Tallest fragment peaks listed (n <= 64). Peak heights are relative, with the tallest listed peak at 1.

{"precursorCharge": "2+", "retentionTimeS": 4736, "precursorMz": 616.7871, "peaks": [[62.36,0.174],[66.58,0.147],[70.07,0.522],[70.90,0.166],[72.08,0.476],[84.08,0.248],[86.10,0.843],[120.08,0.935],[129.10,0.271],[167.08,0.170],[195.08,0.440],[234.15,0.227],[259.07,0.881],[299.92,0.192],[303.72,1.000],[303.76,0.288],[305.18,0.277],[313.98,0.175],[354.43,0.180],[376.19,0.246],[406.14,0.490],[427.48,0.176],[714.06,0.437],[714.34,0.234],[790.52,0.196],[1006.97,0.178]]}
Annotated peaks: 84.08 = imm K-NH3 | 86.10 = imm L/I | 120.08 = imm F | 129.10 = y1-H2O | 195.08 = b2-CH4SO | 234.15 = y2 | 259.07 = b2 | 305.18 = y3 | 376.19 = int(FLD) | 406.14 = b3 | 714.34 = y6
Call: (pyro)-QM(ox)FLDFFASK (99%)
Elemental formula: C59H81N11O16S | Calculated mass: 1231.5583 Da | Mass error: +1.1 ppm | Matched intensity: 53% | Bonds covered: 5 of 9 | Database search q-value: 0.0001 | Protein match: Alanine--tRNA ligase (alaS, A0ABM9MYZ5) | Protein positions: 11-20 | Organism: Fructobacillus tropaeoli | Observed mass: 1231.560 Da | Order not fixed by the main ion series: Q1-M2, D5-F7, S9-K10

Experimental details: In terms of species, the sample is from Fructobacillus tropaeoli. Recorded for this sample: strain: CRL 2034; material: cell-free extract; medium: MRSf; time: 24 h growth; extract: size-exclusion chromatography selenium peak fraction, trypsin digest. Proteolysis: trypsin. Which instrument and fragmentation? Q Exactive HF and HCD.